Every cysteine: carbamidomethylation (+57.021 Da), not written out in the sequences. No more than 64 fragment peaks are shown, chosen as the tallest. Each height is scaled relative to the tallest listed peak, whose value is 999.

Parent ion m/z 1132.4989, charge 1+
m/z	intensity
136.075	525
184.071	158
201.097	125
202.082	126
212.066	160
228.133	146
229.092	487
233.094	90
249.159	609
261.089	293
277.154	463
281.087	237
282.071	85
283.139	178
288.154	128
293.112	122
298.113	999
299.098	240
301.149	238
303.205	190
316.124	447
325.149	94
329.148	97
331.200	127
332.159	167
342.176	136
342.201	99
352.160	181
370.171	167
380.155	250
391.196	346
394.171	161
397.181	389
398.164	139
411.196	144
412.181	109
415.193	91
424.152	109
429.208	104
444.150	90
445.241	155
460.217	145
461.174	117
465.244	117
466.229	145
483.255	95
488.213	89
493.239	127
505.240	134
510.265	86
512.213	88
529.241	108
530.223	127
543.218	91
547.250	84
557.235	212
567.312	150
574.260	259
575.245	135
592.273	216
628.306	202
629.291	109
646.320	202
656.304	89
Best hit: YLNNSVMEY, probability 95%
Modified residues: none
Explained intensity: 42%
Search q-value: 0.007
Protein match: Cyclin-H (CCNH, P51946)
Neutral mass: 1131.492 Da
Residues whose order the peaks leave open: Y1-L2, V6-Y9
Identified fragments: 136.075 Y immonium | 249.159 a2 | 277.154 b2 | 283.139 int NSV-H2O | 293.112 y2-H2O | 298.113 int NNS-H2O | 301.149 int NSV | 316.124 int NNS | 342.176 int LNN | 391.196 b3 | 415.193 int NNSV | 424.152 y3-H2O | 429.208 int LNNS | 488.213 b4-NH3 | 505.240 b4 | 574.260 b5-H2O | 575.245 b5-NH3 | 592.273 b5

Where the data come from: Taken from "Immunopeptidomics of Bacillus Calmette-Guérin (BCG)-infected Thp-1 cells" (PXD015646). Digestion protocol: none (no protease). Instrument: Orbitrap Fusion Lumos.